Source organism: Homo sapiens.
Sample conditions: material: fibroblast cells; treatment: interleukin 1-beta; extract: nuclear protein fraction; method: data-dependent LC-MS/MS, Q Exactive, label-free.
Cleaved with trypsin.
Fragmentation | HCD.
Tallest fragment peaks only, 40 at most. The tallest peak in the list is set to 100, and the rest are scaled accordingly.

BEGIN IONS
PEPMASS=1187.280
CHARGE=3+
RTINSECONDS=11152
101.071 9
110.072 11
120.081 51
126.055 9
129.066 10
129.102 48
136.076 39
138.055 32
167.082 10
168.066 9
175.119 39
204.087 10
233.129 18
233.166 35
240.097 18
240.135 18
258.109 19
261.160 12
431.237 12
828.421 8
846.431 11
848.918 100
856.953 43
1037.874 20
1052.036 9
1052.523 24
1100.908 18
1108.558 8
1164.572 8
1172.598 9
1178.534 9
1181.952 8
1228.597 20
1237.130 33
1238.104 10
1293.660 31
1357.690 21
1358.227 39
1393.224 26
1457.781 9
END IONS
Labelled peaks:
120.081 → imm(F)
856.953 → y14^2
175.119 → y1
1358.227 → b23^2
233.166 → a2
1237.130 → y20^2
1293.660 → y21^2
1393.224 → y23^2
1357.690 → y22^2
1228.597 → y20-17^2
258.109 → EQ internal
240.097 → EQ-18 internal
261.160 → b2
431.237 → y3
846.431 → b7
1172.598 → y19^2
101.071 → imm(Q)
1052.036 → y17^2
1457.781 → b12
828.421 → b7-18
1108.558 → y18^2
Candidate: FIEQEKAKLEQLFQDEVAKAQQLREEQQR
Posterior probability: 90%
Could also be: nothing close
Modified residues: none
Monoisotopic mass: 3558.8431 Da
Explained intensity: 53%
From protein: Plectin (PLEC, Q15149)
Position in protein: 2645-2673